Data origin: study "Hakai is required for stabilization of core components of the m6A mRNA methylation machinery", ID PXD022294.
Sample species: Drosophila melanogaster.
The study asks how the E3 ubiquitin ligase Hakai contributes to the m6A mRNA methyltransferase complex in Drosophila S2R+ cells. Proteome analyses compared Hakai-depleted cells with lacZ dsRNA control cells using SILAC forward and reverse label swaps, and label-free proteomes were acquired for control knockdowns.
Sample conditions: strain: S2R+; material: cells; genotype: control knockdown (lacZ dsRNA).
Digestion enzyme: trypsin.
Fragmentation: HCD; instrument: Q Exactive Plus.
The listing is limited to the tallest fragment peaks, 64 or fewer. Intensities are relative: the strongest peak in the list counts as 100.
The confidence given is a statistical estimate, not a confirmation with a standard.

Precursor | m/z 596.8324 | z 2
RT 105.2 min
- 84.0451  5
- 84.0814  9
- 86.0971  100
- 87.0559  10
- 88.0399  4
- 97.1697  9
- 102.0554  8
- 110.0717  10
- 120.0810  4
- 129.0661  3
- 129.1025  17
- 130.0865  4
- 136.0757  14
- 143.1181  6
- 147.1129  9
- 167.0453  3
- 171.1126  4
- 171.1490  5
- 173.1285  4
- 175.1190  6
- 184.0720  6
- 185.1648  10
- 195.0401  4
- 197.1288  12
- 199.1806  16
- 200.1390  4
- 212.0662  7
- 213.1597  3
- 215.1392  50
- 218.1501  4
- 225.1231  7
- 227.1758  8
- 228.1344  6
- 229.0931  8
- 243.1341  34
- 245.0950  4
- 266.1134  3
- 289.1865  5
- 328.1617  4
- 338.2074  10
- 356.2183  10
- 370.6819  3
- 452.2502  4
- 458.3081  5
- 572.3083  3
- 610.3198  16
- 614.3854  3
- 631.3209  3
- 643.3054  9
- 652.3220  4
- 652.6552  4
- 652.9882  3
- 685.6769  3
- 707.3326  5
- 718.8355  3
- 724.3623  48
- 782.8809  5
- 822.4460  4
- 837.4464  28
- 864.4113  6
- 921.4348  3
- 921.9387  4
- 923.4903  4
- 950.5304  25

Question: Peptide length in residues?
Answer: 11 residues long.

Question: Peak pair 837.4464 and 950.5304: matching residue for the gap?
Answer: Delta = 113.0840; match: leucine or isoleucine (L/I) (residue mass 113.0841).

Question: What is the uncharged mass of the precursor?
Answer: The value is 1191.650 Da, the product of (m/z − 1.00728) and 2.

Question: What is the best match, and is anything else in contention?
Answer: EILLNGTYAAK
Chance of being right: 0.99

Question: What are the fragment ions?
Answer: 84.0451 = imm(E-18); 84.0814 = imm(K-17); 86.0971 = imm(L/I); 87.0559 = imm(N); 102.0554 = a1; 129.1025 = y1-18; 130.0865 = y1-17; 136.0757 = imm(Y); 147.1129 = y1; 199.1806 = internal-IL-28; 200.1390 = y2-18; 215.1392 = a2; 218.1501 = y2; 225.1231 = b2-18; 227.1758 = internal-IL; 228.1344 = internal-LN; 243.1341 = b2; 289.1865 = y3; 338.2074 = b3-18; 356.2183 = b3; 452.2502 = y4; 610.3198 = y6; 707.3326 = y7-17; 724.3623 = y7; 837.4464 = y8; 950.5304 = y9
Likely also present: NNVVINYKDM(ox)NHTNSYGIIR [z=4] - 175.1190 = y1; 229.0931 = b2; 328.1617 = b3; 458.3081 = y4; 822.4460 = y7; 923.4903 = y8